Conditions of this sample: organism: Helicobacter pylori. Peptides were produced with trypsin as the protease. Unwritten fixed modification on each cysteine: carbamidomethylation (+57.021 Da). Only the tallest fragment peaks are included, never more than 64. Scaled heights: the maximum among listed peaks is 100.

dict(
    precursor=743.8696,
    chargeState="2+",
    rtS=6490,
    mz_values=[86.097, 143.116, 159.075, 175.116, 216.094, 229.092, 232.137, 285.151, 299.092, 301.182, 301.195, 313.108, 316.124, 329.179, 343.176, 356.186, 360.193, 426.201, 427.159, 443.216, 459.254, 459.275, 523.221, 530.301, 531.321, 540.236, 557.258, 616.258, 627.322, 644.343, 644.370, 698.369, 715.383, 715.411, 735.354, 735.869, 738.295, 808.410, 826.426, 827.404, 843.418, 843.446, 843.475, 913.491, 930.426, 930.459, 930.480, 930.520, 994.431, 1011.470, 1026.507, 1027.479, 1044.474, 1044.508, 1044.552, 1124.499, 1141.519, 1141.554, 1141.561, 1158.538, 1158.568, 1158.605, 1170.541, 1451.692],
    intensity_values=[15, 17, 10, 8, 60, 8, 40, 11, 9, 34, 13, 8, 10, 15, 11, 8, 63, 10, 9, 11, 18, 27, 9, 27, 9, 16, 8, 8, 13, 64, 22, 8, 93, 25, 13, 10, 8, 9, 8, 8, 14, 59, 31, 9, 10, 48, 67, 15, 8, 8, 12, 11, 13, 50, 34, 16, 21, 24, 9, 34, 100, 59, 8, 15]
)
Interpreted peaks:
m/z 86.10: L/I immonium
m/z 159.08: b2
m/z 175.12: y1
m/z 216.09: b3
m/z 229.09: int NN
m/z 232.14: y2
m/z 285.15: int GIN
m/z 316.12: int NNS
m/z 329.18: b4
m/z 343.18: y3-NH3
m/z 360.19: y3
m/z 426.20: b5-NH3
m/z 443.22: b5
m/z 459.28: y4
m/z 530.30: y5
m/z 540.24: b6-NH3
m/z 557.26: b6
m/z 627.32: y6-NH3
m/z 644.34: y6
m/z 698.37: y7-NH3
m/z 715.38: y7
m/z 735.35: precursor-NH3++
m/z 826.43: y8-NH3
m/z 843.45: y8
m/z 930.48: y9
m/z 1026.51: y10-H2O
m/z 1027.48: y10-NH3
m/z 1044.51: y10
m/z 1141.52: y11-NH3
m/z 1158.57: y11
Ranking:
#1 SAGINNSQANAVQGR 40%
#2 SAGINSNQANAVQGR 35%
Measured neutral mass: 1485.725 Da